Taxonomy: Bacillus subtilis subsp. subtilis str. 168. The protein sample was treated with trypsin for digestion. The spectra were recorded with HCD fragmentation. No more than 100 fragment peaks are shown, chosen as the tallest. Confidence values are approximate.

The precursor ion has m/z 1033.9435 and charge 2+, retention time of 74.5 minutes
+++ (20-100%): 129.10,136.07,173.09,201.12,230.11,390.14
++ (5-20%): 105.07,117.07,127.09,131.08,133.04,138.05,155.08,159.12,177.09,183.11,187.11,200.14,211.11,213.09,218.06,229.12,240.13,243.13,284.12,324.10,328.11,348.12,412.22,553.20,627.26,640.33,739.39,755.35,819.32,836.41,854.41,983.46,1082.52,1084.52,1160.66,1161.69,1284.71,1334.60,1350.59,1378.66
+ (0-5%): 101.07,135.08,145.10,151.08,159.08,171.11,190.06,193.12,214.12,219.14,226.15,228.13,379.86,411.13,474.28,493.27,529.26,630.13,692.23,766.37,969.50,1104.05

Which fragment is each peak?
101.07 is Imm-Q | 133.04 is Imm-C(cam) | 136.07 is Imm-Y | 155.08 is y2-H2O | 173.09 is y2 | 190.06 is int GC[Carbamidomethyl]-CO | 200.14 is int AK | 201.12 is a2 | 211.11 is b2-H2O | 213.09 is int DP | 218.06 is int GC[Carbamidomethyl] | 229.12 is b2 | 230.11 is y3 | 284.12 is int PDA | 324.10 is int YC[Carbamidomethyl] | 328.11 is int DPD | 390.14 is y4 | 412.22 is int PDAK | 553.20 is y5 | 627.26 is b6 | 640.33 is int PDAKVE | 755.35 is b7 | 836.41 is b8-H2O | 854.41 is b8 | 983.46 is b9 | 1082.52 is b10

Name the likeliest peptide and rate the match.
EVDPDAKVEVGC[Carbamidomethyl]QSYC[Carbamidomethyl]GPG
Reliability: 99%